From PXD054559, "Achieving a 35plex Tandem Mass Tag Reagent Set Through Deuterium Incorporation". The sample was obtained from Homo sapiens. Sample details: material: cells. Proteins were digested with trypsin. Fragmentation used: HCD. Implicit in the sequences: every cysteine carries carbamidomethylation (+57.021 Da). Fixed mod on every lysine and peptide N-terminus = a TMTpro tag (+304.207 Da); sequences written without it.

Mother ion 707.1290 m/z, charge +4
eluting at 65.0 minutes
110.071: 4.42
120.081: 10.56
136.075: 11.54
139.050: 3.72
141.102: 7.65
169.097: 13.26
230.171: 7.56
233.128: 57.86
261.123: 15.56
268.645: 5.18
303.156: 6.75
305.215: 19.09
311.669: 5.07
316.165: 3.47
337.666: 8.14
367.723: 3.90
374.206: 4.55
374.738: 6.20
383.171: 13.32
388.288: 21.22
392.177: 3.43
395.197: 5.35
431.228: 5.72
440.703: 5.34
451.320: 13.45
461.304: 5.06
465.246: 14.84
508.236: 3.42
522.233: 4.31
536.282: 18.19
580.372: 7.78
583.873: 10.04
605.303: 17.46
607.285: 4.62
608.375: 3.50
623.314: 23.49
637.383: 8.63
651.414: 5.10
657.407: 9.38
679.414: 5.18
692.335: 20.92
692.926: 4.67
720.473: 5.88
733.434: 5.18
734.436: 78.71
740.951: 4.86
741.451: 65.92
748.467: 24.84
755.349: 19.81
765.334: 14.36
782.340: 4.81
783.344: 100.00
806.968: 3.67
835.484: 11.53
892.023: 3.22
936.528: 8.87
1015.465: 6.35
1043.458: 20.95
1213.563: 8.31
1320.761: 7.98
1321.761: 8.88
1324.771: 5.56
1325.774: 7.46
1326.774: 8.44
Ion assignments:
| m/z | ion |
|---|---|
| 120.081 | imm F |
| 136.075 | imm Y |
| 141.102 | internal PA-28 |
| 169.097 | internal PA |
| 233.128 | internal PY-28 |
| 261.123 | internal PY |
| 305.215 | intact tag |
| 316.165 | internal PAF |
| 367.723 | y4^2 |
| 374.206 | internal PYL |
| 431.228 | internal PYLG |
| 451.320 | y1 |
| 465.246 | b1 |
| 536.282 | b2 |
| 583.873 | y5^2 |
| 605.303 | b3-18 |
| 623.314 | b3 |
| 637.383 | y3 |
| 651.414 | internal AFK |
| 657.407 | y6^2 |
| 692.926 | y7^2 |
| 734.436 | y4 |
| 741.451 | y8^2 |
| 748.467 | internal PAFK |
| 755.349 | a4 |
| 765.334 | b4-18 |
| 783.344 | b4 |
| 806.968 | y9^2 |
| 835.484 | y10^2 |
| 892.023 | y11^2 |
| 1015.465 | a6 |
| 1043.458 | b6 |
| 1213.563 | b8 |
Proposed peptides: {"CASCPYLGMPAFKPGEK": "secure, 99%"}
Error: -1.0 ppm; Bonds covered: 14 of 16; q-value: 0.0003; Source protein: Anamorsin (CIAPIN1, Q6FI81); Position in protein: 285-301; Precursor neutral mass: 2824.487 Da; Order not fixed by the main ion series: P5-Y6, G15-E16